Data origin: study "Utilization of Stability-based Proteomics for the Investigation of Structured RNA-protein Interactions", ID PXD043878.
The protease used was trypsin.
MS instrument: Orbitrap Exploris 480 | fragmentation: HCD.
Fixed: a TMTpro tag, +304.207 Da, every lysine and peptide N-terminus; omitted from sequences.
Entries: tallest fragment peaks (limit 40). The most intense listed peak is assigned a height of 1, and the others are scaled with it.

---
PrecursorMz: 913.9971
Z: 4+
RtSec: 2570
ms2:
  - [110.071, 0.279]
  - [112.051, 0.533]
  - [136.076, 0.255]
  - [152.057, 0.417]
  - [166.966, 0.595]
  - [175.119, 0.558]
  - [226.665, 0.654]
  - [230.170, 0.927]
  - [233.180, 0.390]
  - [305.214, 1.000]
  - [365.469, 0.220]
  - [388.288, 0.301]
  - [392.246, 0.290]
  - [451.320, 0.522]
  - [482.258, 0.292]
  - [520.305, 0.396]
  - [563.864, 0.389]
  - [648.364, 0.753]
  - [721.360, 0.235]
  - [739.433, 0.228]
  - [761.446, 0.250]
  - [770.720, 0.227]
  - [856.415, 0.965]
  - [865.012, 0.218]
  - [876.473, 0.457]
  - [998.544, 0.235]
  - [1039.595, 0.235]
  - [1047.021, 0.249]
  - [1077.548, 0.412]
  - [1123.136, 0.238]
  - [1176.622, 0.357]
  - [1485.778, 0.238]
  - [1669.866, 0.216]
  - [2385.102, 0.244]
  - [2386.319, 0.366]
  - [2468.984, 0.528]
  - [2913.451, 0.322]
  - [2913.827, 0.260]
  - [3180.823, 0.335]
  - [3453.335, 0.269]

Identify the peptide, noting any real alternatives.
  SQQLDSNVTMPKSEDEEGWKK, 99%

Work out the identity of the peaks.
451.320 is y1 | 563.864 is y4(2+) | 1123.136 is y11(2+) | 392.246 is b1 | 520.305 is b2 | 648.364 is b3 | 761.446 is b4 | 876.473 is b5 | 1077.548 is b7 | 1176.622 is b8 | 305.214 is tag ion

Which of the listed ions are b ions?
b1, b2, b3, b4, b5, b7 and b8.

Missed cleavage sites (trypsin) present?
The missed-cleavage count is 2, with no cut after K12 and K20.

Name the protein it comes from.
Gem-associated protein 2 (GEMIN2, O14893), residues 126 to 146.